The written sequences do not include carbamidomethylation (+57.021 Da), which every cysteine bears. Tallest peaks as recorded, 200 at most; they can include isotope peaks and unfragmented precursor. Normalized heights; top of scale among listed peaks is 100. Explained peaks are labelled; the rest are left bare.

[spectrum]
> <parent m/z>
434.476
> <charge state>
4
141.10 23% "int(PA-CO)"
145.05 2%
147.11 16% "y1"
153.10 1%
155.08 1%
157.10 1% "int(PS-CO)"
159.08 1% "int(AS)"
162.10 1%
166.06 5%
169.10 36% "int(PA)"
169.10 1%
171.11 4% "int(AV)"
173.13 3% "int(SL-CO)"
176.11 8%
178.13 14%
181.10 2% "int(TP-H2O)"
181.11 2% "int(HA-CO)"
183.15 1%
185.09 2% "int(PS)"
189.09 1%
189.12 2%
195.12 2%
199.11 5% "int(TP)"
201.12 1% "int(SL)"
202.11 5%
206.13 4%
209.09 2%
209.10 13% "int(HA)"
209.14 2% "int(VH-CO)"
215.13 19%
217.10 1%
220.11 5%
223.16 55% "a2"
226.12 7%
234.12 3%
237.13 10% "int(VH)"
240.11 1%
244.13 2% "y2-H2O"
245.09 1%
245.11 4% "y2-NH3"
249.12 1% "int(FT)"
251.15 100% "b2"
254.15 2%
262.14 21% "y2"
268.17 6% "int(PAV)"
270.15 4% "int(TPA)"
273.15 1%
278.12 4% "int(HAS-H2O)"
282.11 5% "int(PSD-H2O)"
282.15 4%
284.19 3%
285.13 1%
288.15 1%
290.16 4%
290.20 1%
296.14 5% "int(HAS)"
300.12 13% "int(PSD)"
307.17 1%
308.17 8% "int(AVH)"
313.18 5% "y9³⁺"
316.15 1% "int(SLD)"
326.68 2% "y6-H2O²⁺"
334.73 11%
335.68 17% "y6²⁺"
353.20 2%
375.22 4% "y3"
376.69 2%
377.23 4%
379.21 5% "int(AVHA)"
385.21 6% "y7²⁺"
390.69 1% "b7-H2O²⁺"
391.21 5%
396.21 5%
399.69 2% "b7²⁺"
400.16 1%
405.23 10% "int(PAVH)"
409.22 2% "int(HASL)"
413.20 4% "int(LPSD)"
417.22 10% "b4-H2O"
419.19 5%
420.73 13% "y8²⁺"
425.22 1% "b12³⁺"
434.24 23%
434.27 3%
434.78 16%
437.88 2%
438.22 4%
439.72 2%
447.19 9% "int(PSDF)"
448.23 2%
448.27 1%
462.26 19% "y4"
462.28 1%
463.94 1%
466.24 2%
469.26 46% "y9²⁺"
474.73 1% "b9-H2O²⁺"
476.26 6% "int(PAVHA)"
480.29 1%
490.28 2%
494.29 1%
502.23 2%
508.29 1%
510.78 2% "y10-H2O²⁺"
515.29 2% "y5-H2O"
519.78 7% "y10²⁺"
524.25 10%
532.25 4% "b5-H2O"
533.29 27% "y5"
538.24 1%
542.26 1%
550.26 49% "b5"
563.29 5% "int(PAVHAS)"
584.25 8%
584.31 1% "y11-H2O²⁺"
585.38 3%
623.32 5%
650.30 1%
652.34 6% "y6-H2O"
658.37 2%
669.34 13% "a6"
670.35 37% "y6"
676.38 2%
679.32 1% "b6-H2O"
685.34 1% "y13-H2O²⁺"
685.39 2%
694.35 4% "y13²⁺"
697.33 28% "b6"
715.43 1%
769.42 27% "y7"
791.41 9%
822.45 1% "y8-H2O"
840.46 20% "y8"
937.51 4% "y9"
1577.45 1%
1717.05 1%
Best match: HLPSDFTPAVHASLDK (prob. 0.99)
PTMs: none
Chemical formula: C78H119N21O24
Explained intensity: 75%
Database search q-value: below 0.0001
Taxon: Bos taurus
Measured neutral mass: 1733.875 Da
Stretches of unproven order: H1-L2, S4-D5

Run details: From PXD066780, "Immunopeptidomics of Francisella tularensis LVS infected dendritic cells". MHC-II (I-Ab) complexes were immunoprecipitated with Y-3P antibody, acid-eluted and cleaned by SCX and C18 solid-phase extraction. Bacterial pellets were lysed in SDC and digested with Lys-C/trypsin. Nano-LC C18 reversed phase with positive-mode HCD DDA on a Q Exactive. Which protease was used? None; the peptides were measured undigested. The instrument in this experiment was Q Exactive.